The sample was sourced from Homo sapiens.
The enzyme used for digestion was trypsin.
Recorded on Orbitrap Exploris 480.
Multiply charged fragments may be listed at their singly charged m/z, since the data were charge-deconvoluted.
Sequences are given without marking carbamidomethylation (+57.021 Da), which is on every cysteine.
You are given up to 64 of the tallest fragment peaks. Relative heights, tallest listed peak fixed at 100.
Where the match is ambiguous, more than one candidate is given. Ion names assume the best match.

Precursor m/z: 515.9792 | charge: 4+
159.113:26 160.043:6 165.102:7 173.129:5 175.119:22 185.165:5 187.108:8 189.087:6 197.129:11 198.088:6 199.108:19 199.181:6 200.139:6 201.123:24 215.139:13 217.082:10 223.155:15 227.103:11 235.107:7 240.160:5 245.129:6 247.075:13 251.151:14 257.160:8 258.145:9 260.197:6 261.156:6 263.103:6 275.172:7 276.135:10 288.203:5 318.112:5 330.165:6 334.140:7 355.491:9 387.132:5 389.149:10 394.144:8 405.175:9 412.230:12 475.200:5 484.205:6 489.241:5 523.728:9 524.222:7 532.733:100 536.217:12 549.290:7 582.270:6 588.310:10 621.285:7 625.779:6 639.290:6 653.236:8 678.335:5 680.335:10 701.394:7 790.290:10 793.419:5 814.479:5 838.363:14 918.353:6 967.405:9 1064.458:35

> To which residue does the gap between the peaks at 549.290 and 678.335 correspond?
The difference is 129.045, which corresponds to glutamate (E), residue mass 129.043.

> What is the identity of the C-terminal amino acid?
That is lysine (K).

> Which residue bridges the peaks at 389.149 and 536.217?
Peak-to-peak difference 147.068; matches phenylalanine (F), residue mass 147.068.

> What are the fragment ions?
275.172 y2
412.230 y3
549.290 y4
678.335 y5
838.363 y6
967.405 y7
484.205 y7++
1064.458 y8
532.733 y8++
355.491 y8+++
582.270 y9++
625.779 y10++
389.149 b4
536.217 b5
257.160 y2-H2O
258.145 y2-NH3
475.200 y7-H2O++
523.728 y8-H2O++
524.222 y8-NH3++
318.112 int(AMN[Deamidated])
387.132 int(PEC)
394.144 int(MN[Deamidated]F)
653.236 int(PECEH)
790.290 int(PECEHH)

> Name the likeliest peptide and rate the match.
AAMN[Deamidated]FFQSVPECEHHQK
Reliability: good, 90%

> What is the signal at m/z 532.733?
The peak at m/z 532.733 belongs to y8++, i.e. the last 8 residues (PECEHHQK), charge 2+.

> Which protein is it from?
Serine-protein kinase ATM (ATM, Q13315), residues 622 to 638.

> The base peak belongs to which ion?
The ion observed at m/z 532.733 is y8++. It represents the last 8 residues (PECEHHQK), charge 2+.